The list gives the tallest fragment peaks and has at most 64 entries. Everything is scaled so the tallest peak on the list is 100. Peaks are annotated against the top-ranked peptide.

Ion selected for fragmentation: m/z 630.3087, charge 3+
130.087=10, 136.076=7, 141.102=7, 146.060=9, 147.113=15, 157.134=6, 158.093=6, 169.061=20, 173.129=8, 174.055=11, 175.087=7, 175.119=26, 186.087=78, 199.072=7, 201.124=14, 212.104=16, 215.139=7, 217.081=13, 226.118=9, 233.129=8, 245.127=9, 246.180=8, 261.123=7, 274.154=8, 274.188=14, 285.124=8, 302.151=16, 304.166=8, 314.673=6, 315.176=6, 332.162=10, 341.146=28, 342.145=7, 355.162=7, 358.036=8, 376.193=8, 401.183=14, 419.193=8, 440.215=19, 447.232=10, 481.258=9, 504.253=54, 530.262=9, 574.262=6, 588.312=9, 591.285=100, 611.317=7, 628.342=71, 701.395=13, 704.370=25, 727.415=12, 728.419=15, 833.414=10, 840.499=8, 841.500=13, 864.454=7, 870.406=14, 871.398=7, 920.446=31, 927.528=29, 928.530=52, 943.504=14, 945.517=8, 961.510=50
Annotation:
| m/z | ion |
|---|---|
| 175.119 | y1 +R |
| 376.193 | y3 +NS |
| 447.232 | y4 +A |
| 504.253 | y5 +G |
| 591.285 | y6 +S |
| 704.370 | y7 +I |
| 833.414 | y8 +E |
| 920.446 | y9 +S |
| 302.151 | b2 +VW[+15.9949] |
| 530.262 | b4 +LD |
| 870.406 | b7 +PNE |
| 158.093 | y1-NH3 |
| 245.127 | y2-NH3 |
| 574.262 | y6-NH3 |
| 274.154 | a2 |
| 341.146 | int(PNE) |
| 440.215 | int(LDPN) |
Suggested sequence: VW[+15.9949]LDPNEVSEISGANSR 0.75
Neutral mass: 1887.904 Da

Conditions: The study covers Caenorhabditis elegans and Homo sapiens. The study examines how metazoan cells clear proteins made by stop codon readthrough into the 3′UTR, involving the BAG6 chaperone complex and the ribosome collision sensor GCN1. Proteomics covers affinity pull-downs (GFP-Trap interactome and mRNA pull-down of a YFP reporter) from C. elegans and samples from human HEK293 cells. Proteins were proteolysed with trypsin. The peptide ions were fragmented by HCD; the mass spectrometer was Q Exactive HF.